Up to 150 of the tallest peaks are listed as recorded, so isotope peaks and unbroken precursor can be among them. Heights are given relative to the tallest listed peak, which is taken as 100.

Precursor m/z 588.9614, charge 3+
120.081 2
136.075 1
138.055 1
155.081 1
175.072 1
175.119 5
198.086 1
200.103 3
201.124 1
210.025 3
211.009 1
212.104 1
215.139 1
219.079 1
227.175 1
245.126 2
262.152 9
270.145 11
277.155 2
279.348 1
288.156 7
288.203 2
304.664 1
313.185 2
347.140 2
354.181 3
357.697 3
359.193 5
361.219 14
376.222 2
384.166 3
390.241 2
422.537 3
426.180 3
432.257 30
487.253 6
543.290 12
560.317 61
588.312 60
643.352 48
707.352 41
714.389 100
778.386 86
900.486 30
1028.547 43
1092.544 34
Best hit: SSLAQWGASVAM[Oxidation]QAVSR
Conf.: 99%
Other possibilities: none found
Formula: C74H121N23O25S
Theoretical neutral mass: 1763.8625 Da
Precursor mass error: -0.1 ppm
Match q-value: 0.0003
From protein: Perilipin-1 (PLIN1, O60240)
Protein positions: 258-274
Species: Homo sapiens
Specificity: one end was not made by the enzyme
Fragment assignments: 714.39 [y7-64], 778.39 [y7], 560.32 [y5], 643.35 [y6-64], 1028.55 [y11-64], 707.35 [y6], 1092.54 [y11], 900.49 [y9-64], 432.26 [y4], 361.22 [y3], 543.29 [y5-17], 270.15 [b3-18], 262.15 [y2], 288.16 [b3], 487.25 [b5], 175.12 [y1], 359.19 [b4], 200.10 [internal AQ], 354.18 [y6^2], 245.13 [y2-17], 313.19 [internal LAQ], 347.14 [internal AM[Oxidation]Q], 175.07 [b2], 201.12 [internal SL], 219.08 [internal AM[Oxidation]]

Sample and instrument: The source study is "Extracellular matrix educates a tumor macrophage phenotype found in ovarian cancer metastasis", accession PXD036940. The biological material was derived from Homo sapiens. Sample details: clinical group: ovarian cancer metastasis; extract: ECM enrichment, urea solubilization, trypsin digest. The proteins were cleaved with trypsin. MS used: Q Exactive.